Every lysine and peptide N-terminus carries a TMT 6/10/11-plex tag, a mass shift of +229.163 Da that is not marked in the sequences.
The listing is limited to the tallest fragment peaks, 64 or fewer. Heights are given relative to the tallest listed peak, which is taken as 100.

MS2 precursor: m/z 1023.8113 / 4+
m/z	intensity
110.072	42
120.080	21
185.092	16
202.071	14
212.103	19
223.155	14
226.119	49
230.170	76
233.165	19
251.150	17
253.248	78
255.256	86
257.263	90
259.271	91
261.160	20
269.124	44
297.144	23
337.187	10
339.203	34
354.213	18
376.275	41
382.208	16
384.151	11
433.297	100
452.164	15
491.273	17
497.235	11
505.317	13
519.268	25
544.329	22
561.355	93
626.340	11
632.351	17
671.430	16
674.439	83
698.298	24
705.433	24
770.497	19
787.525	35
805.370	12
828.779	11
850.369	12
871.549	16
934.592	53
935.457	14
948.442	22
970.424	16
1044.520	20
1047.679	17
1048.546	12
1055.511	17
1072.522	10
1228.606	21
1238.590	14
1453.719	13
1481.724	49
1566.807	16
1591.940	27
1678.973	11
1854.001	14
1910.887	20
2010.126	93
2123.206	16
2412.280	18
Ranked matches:
  LQSIVTPLSEFDHADKGDALYAMELALSLEK [60%]
Neutral mass: 4091.216 Da
Identified fragments: 376.275 y(1), 505.317 y(2), 705.433 y(4), 671.430 b(4), 770.497 b(5), 871.549 b(6), 2412.280 b(18), 110.072 H immonium, 120.080 F immonium, 230.170 whole tag

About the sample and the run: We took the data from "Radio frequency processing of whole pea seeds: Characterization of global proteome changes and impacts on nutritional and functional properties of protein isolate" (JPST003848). The specimen is from Lathyrus oleraceus subsp. oleraceus. Conditions of this sample: material: seed protein isolate. Digest: trypsin. Tandem mass spectra were obtained on Q Exactive.